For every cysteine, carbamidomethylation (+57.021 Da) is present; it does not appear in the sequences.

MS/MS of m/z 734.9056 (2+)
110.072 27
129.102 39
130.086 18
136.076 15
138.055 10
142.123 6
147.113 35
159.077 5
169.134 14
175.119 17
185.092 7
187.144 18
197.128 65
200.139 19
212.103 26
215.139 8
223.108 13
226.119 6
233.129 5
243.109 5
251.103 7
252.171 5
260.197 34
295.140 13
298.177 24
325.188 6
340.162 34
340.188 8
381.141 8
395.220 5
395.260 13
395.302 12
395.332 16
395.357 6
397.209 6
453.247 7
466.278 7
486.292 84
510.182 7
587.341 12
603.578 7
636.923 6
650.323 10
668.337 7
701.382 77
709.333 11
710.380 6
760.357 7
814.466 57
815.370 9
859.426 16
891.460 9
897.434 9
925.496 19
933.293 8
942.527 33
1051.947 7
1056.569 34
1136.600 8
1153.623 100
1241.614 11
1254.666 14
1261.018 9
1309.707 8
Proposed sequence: ITTPNQINTPELK, firm, 99%
Modifications: none
Molecular formula: C64H109N17O22
Precursor mass error: +2.3 ppm
Explained intensity: 66%
Bonds covered: 10 of 12
Observed mass: 1467.797 Da
Interpreted peaks: 147.113 = y1 | 260.197 = y2 | 486.292 = y4 | 587.341 = y5 | 701.382 = y6 | 814.466 = y7 | 942.527 = y8 | 1056.569 = y9 | 1153.623 = y10 | 1254.666 = y11 | 215.139 = b2 | 129.102 = y1-18 | 130.086 = y1-17 | 925.496 = y8-17 | 1136.600 = y10-17 | 197.128 = b2-18 | 298.177 = b3-18 | 187.144 = a2 | 212.103 = int(PN) | 243.109 = int(NQ) | 340.162 = int(PNQ) | 340.188 = int(PEL) | 453.247 = int(PNQI) | 668.337 = int(PNQINT)

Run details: Species sampled: Schistosoma mansoni. Recorded for this sample: material: esophageal fragment; time: adult, 45 days after mouse infection. Peptides were produced with trypsin as the protease.